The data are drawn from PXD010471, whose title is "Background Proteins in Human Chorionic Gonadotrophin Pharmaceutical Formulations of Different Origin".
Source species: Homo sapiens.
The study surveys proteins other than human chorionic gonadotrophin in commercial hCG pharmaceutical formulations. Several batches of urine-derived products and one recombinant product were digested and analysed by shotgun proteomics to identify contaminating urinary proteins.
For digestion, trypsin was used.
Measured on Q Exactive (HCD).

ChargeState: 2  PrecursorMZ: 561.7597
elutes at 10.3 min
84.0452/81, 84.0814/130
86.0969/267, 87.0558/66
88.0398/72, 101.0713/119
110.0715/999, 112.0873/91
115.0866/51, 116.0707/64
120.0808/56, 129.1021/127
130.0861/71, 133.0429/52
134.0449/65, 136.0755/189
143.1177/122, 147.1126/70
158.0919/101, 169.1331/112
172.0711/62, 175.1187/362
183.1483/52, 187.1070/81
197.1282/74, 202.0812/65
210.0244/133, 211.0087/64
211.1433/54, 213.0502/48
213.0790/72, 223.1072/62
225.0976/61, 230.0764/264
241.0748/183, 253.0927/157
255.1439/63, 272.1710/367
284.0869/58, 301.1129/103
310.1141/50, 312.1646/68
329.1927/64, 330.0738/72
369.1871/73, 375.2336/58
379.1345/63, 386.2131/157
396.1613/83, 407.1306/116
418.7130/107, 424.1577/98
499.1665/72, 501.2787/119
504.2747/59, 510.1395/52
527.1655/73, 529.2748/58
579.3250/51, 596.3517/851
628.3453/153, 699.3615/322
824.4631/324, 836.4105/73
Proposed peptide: NGDHCPLGPGR [high]
Calculated mass: 1121.5036 Da | Mass error: +1.1 ppm | Explained intensity: 57% | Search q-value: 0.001 | Protein match: Growth/differentiation factor 15 (GDF15, Q99988)
Annotated peaks:
110.0715 immonium H
596.3517 y(6)
175.1187 y(1)
699.3615 y(7)
86.0969 immonium L/I
241.0748 int(HC)
253.0927 int(DH)
386.2131 y(4)
407.1306 b(4)-NH3
418.7130 y(8)²⁺
158.0919 y(1)-NH3
424.1577 b(4)
112.0873 immonium R-NH3
396.1613 a(4)
369.1871 y(4)-NH3
527.1655 b(5)
836.4105 y(8)
88.0398 immonium D
213.0790 int(HC-CO)
312.1646 y(3)-NH3
87.0558 a(1)
329.1927 y(3)
172.0711 b(2)
225.0976 int(DH-CO)
211.1433 int(PL)
510.1395 b(5)-NH3
183.1483 int(PL-CO)
579.3250 y(6)-NH3
310.1141 int(GDH)